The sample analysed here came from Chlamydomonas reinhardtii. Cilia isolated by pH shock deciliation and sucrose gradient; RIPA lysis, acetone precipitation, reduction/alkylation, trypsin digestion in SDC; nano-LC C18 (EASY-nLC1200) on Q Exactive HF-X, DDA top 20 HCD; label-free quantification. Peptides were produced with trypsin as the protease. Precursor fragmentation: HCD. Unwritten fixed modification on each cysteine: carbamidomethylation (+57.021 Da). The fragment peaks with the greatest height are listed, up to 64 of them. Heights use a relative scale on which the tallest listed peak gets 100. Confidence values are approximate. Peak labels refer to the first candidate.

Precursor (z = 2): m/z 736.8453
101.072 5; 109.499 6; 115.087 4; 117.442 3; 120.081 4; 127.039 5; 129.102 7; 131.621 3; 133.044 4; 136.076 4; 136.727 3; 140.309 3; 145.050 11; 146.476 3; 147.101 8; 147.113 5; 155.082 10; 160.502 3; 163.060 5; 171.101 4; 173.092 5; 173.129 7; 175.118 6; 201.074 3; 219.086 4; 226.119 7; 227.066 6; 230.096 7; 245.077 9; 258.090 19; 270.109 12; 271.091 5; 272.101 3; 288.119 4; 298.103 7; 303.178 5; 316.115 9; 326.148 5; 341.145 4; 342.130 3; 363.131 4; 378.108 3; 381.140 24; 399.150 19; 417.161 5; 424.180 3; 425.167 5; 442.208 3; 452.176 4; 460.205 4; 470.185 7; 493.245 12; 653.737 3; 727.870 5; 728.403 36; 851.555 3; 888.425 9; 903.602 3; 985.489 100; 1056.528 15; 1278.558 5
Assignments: immonium Q 101.072 | immonium C(cam) 133.044 | internal AT-H2O 155.082 | internal AT 173.092 | y1 175.118 | b2-H2O 227.066 | internal PC-CO 230.096 | b2 245.077 | internal PC 258.090 | a3 288.119 | b3-H2O 298.103 | y3 303.178 | b3 316.115 | b4-H2O 399.150 | b4 417.161 | b5-H2O 470.185 | y9(2+) 493.245 | y7 728.403 | y8 888.425 | y9 985.489 | y10 1056.528
Rank 1: EDATAPCPSQLGAR
Posterior probability: 99%
Calculated monoisotopic mass: 1471.6725 Da | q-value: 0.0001 | Neutral mass: 1471.676 Da | Order taken from the database: E1-D2, P8-L11, G12-A13